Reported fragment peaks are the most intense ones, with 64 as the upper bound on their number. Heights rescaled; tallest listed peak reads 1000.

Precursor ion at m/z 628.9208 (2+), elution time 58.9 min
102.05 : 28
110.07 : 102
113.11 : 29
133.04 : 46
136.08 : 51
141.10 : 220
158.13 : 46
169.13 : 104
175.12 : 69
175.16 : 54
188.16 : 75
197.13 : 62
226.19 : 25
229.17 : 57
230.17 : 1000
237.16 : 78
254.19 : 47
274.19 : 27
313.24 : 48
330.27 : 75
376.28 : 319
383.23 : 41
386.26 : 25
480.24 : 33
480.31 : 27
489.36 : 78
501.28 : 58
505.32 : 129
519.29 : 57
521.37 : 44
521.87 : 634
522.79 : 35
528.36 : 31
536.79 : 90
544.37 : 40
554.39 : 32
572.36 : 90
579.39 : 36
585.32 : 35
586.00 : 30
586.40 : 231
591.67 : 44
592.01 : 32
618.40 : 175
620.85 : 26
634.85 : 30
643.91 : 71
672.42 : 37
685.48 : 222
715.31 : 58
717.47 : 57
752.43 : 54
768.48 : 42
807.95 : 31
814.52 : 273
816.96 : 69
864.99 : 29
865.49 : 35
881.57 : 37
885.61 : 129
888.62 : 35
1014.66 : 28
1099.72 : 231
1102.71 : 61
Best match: VDK[+229.1629]PVLK[+229.1629]
Probability correct: 95%
Precursor mass error: +0.1 ppm; Bond coverage: 5 of 6; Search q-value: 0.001
Identified fragments: 230.17: cleaved tag | 376.28: y1 | 489.36: y2 | 521.87: y5²⁺ | 554.39: internal K[+229.1629]PV | 572.36: b3 | 579.39: y6²⁺ | 685.48: y4 | 768.48: b5 | 881.57: b6

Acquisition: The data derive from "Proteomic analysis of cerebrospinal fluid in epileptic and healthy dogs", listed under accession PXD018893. Biological source: Canis lupus familiaris. Sample conditions: material: cerebrospinal fluid. The protein sample was treated with trypsin for digestion. Mass spectrometer: Q Exactive Plus.